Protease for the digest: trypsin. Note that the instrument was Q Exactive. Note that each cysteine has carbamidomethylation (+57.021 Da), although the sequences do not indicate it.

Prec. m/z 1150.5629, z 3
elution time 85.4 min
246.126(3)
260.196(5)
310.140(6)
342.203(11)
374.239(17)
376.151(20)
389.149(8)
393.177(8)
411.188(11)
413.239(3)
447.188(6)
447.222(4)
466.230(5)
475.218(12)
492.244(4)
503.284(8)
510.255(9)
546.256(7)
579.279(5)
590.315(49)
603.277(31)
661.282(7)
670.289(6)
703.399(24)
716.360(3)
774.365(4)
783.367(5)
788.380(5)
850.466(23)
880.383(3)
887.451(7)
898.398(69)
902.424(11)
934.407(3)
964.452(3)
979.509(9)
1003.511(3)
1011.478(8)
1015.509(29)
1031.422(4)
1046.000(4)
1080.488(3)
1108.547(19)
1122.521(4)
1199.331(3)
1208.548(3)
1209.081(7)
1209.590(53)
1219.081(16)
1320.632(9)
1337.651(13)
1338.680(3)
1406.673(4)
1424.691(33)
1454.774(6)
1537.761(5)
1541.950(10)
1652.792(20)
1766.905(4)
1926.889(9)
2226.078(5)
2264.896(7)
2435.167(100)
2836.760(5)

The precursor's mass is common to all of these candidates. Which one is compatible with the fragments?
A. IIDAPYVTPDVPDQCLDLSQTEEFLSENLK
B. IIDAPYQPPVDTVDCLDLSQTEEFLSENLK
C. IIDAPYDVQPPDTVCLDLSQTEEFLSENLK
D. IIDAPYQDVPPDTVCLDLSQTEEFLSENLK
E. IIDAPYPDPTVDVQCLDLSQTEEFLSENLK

Pick C, IIDAPYDVQPPDTVCLDLSQTEEFLSENLK. b and y ions matched in the spectrum: 15 for A, 15 for B, 19 for C, 17 for D and 15 for E.

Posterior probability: 99%
Assignments: y2 at 260.196, y3 at 374.239, y4 at 503.284, y5 at 590.315, y6 at 703.399, y7 at 850.466, y8 at 979.509, y9 at 1108.547, y10 at 1209.590, y11 at 1337.651, y12 at 1424.691, y13 at 1537.761, y14 at 1652.792, y21 at 2435.167, b3 at 342.203, b4 at 413.239, b7 at 788.380, b8 at 887.451, b9 at 1015.509, y11-NH3 at 1320.632, y12-H2O at 1406.673, y21-H2O²⁺ at 1209.081, PPD internal at 310.140, PYD internal at 376.151, CLD internal at 389.149, PPDT internal at 411.188, DAPY internal at 447.188, PYDV internal at 475.218, PPDTV internal at 510.255, PYDVQ internal at 603.277, PPDTVC internal at 670.289